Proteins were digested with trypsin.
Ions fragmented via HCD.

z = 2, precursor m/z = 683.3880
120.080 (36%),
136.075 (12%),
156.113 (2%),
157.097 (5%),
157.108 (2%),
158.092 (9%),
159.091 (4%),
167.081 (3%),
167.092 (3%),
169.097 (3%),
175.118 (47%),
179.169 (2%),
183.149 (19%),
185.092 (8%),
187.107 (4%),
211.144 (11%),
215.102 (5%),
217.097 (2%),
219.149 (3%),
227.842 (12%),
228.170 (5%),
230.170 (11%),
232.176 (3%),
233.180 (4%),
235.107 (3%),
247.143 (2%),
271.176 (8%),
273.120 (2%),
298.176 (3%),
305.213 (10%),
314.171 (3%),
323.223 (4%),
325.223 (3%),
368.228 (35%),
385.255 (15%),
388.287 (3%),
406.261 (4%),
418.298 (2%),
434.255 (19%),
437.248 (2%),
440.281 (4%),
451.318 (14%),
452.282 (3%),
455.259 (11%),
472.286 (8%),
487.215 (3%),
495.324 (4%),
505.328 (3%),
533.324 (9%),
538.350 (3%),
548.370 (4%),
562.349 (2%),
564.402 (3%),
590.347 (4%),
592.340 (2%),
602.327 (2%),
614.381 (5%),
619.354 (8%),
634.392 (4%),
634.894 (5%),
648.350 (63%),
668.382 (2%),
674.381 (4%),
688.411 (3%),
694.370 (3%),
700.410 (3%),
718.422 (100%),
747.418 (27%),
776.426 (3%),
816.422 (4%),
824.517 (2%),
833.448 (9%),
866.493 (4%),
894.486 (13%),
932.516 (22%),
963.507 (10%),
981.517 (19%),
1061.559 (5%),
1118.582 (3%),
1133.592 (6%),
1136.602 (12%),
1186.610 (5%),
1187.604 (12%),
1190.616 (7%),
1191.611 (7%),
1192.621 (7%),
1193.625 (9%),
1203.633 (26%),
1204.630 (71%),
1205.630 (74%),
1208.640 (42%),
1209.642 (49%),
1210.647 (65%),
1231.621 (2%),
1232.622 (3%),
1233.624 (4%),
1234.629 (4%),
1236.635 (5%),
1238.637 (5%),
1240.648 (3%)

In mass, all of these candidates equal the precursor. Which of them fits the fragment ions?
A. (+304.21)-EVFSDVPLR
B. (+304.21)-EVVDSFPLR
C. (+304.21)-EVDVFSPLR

Candidate C: (+304.21)-EVDVFSPLR. The counts of b and y ions that match are 7 for A, 9 for B and 13 for C.

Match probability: 0.99
Marked peaks: [(120.080, "imm. F"), (157.097, "internal-SP-CO"), (157.108, "y1-H2O"), (158.092, "y1-NH3"), (167.081, "internal-SP-H2O"), (175.118, "y1"), (183.149, "internal-PL-CO"), (185.092, "internal-SP"), (187.107, "internal-VD-CO"), (211.144, "internal-PL"), (215.102, "internal-VD"), (217.097, "internal-FS-H2O"), (219.149, "internal-VF-CO"), (235.107, "internal-FS"), (247.143, "internal-VF"), (271.176, "y2-NH3"), (298.176, "internal-SPL"), (305.213, "intact tag"), (314.171, "internal-VDV"), (368.228, "y3-NH3"), (385.255, "y3"), (406.261, "a1"), (434.255, "b1"), (455.259, "y4-NH3"), (472.286, "y4"), (505.328, "a2"), (533.324, "b2"), (602.327, "y5-NH3"), (619.354, "y5"), (648.350, "b3"), (674.381, "p-H2O(2+)"), (700.410, "y6-H2O"), (718.422, "y6"), (747.418, "b4"), (816.422, "y7-NH3"), (833.448, "y7"), (866.493, "a5"), (894.486, "b5"), (932.516, "y8"), (963.507, "b6-H2O"), (981.517, "b6")]